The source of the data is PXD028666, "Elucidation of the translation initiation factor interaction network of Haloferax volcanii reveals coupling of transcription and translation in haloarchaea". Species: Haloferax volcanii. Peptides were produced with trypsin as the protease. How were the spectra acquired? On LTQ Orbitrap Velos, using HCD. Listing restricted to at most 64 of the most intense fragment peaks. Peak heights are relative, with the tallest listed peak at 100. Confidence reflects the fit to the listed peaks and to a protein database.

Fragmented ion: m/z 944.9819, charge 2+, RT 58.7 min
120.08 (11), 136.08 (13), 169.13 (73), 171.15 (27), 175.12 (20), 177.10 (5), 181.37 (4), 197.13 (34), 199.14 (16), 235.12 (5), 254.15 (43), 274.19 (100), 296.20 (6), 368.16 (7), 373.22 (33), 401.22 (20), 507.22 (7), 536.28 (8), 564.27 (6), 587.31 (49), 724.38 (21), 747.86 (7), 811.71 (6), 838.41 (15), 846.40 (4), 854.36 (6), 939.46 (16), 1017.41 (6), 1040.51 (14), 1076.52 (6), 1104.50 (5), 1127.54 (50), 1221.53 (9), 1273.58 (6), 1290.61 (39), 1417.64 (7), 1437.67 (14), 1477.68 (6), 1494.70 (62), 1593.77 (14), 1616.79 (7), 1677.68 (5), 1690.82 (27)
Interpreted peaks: y1 +R (175.12), y2 +V (274.19), y5 +PTD (587.31), y6 +H (724.38), y7 +N (838.41), y8 +T (939.46), y9 +T (1040.51), y10 +S (1127.54), y10^2 (564.27), y11 +Y (1290.61), y12 +F (1437.67), y13 +G (1494.70), y13^2 (747.86), y14 +V (1593.77), y15 +P (1690.82), b2 +VV (199.14), b3 +P (296.20), y11-17 (1273.58), y13-17 (1477.68), a2 (171.15), int(VP-28) (169.13), int(VP) (197.13), int(PVG) (254.15), int(GFY) (368.16), int(PVGF) (401.22), imm. F (120.08), imm. Y (136.08)
Best hit: VVPVGFYSTTNHPTDVR
Confidence: 99%
Chemical formula: C85H129N23O26
Share of listed intensity explained: 85%
Bonds covered: 13 of 16
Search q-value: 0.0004
Neutral mass: 1887.949 Da
Order not shown by the fragments: P13-D15